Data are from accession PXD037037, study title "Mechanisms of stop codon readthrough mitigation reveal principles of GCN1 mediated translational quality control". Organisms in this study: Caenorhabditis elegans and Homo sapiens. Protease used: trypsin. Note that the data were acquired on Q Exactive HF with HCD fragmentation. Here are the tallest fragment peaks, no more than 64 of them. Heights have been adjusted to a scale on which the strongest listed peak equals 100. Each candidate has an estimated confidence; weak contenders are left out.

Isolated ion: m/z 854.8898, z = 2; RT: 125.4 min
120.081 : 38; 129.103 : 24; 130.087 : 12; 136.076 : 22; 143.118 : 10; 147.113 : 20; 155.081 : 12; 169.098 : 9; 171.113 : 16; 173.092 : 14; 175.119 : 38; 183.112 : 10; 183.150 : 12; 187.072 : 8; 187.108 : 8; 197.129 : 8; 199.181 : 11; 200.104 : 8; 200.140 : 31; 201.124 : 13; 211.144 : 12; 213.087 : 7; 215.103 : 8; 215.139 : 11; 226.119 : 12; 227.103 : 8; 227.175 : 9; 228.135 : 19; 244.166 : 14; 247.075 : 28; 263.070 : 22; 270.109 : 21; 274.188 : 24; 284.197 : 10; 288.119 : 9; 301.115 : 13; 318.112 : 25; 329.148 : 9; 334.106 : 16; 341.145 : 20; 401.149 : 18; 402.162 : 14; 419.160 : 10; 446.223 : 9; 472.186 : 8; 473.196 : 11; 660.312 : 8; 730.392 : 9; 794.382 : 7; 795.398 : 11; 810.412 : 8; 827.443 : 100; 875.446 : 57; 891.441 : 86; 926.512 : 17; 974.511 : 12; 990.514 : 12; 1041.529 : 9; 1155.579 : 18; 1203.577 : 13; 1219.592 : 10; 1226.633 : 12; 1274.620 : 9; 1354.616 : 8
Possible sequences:
- MDATANDVPPM[+15.9949]FEVR | confident
Calculated monoisotopic mass: 1707.7596 Da; Error: +3.2 ppm; Backbone bonds with an ion: 8 of 14
Peak annotations:
120.08	imm F
175.12	y1
247.08	b2
270.11	int. DAT-H2O
274.19	y2
288.12	int. DAT
301.12	int. AND
318.11	b3
329.15	int. NDV
401.15	b4-H2O
402.16	int. TAND
419.16	b4
446.22	y7^2
472.19	b5-H2O
730.39	y6-CH4SO
794.38	y6
827.44	y7-CH4SO
891.44	y7
926.51	y8-CH4SO
990.51	y8
1155.58	y10-CH4SO